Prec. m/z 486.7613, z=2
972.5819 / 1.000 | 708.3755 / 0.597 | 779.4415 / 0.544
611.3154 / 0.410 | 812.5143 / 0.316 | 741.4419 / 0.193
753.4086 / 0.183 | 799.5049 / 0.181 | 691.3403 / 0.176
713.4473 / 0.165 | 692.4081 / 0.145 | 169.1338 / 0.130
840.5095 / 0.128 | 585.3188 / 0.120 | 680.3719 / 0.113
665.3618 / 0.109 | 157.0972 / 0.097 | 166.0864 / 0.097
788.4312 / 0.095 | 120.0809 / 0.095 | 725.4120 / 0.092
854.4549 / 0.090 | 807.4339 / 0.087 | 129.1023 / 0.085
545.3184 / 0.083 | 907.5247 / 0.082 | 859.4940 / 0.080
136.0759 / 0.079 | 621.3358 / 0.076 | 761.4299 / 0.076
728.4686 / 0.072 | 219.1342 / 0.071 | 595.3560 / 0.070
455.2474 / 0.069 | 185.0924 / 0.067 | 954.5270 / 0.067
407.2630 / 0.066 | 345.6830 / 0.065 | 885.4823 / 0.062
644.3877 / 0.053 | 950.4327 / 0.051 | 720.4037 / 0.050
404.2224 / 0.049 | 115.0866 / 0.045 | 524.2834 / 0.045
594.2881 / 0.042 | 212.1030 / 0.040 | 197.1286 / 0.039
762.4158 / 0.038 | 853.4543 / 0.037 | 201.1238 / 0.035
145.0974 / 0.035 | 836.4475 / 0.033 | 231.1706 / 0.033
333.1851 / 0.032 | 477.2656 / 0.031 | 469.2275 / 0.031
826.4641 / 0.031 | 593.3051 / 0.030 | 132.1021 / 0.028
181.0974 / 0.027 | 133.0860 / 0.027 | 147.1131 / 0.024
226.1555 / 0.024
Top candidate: SPSKPNPVF
Certainty: near certain, 99%
Mods: none; Formula: C45H69N11O13; Matched intensity: 28%; Bond coverage: 4 of 8; Source protein: Nuclear respiratory factor 1 (NRF1, Q16656); Species: Homo sapiens; Measured neutral mass: 971.508 Da
Fragment annotation:
120.0809 F immonium
157.0972 a2
166.0864 y1
185.0924 b2
345.6830 b7-18^2
404.2224 b8^2
524.2834 int PSKPN
593.3051 b6-18
594.2881 b6-17
611.3154 b6
621.3358 int PSKPNP
691.3403 b7-17
779.4415 a8
788.4312 y7
807.4339 b8
885.4823 y8

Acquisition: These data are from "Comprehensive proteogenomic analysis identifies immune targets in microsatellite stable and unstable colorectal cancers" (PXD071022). Taxonomy: Homo sapiens. Conditions of this sample: material: primary tumor tissue (colon); clinical group: colorectal adenocarcinoma; extract: HLA class I peptides (W6/32 immunoprecipitation). The peptides were not produced by a protease digestion step. Instrument: Orbitrap Ascend.